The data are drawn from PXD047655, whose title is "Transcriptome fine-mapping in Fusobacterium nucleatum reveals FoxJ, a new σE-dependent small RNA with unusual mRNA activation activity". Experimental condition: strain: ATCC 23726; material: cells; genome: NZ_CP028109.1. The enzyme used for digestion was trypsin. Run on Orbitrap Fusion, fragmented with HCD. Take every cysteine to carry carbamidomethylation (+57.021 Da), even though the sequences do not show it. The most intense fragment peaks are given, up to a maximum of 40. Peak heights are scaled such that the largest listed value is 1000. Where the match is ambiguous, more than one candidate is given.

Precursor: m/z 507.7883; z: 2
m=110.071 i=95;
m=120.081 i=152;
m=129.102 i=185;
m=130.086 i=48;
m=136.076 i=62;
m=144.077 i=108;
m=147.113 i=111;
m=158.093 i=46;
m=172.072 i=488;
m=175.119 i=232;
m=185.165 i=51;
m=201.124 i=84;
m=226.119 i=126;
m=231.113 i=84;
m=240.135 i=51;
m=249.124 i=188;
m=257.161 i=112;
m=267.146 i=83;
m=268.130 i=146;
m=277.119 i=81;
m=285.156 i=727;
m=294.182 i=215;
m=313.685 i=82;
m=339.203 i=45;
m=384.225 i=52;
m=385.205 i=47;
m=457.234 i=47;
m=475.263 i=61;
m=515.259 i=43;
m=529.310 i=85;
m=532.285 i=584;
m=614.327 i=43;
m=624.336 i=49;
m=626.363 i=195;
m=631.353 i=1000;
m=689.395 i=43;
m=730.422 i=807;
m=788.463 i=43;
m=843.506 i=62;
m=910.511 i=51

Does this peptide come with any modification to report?
None to report.

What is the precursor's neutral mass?
From (m/z − 1.00728) × 2 we get 1013.562 Da.

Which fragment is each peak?
144.077: a2, 158.093: y1-NH3, 172.072: b2, 175.119: y1, 257.161: a3, 267.146: b3-H2O, 268.130: b3-NH3, 285.156: b3, 384.225: b4, 475.263: y4, 515.259: y5-NH3, 532.285: y5, 614.327: y6-NH3, 624.336: b7-NH3, 631.353: y6, 730.422: y7, 843.506: y8

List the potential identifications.
NGLVVGTQAR (99%)